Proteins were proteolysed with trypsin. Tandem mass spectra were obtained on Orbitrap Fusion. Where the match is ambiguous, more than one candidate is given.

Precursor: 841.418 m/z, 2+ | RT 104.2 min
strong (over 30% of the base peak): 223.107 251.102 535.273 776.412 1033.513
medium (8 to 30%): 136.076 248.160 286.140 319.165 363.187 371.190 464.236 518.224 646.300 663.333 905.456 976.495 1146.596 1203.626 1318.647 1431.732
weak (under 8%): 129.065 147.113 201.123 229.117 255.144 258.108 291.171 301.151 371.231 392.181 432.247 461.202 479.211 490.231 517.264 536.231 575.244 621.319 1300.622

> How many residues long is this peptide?
Number of residues: 16.

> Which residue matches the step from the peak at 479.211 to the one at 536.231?
Gap: 57.020 | Match: glycine (G) | Residue mass: 57.021

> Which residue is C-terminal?
Lysine (K).

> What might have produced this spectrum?
* SYLDGLGAELQATDTK 0.99

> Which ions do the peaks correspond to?
  129.065 int. GA
  136.076 imm. Y
  147.113 y1
  201.123 int. LD-CO
  223.107 a2
  229.117 int. LD
  248.160 y2
  251.102 b2
  258.108 int. GAE
  286.140 int. LDG
  301.151 int. QAT
  363.187 y3
  371.190 int. ELQ
  392.181 int. YLD
  461.202 b4-H2O
  464.236 y4
  479.211 b4
  517.264 y10++
  518.224 b5-H2O
  535.273 y5
  536.231 b5
  646.300 y6-NH3
  663.333 y6
  776.412 y7
  905.456 y8
  976.495 y9
  1033.513 y10
  1146.596 y11
  1203.626 y12
  1300.622 y13-H2O
  1318.647 y13
  1431.732 y14

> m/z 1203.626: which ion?
That's y12 at m/z 1203.626, in other words the last 12 residues (GLGAELQATDTK), charge 1+.

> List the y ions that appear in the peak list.
y1, y2, y3, y4, y5, y6, y7, y8, y9, y10, y11, y12, y13 and y14.

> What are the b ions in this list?
b2, b4 and b5.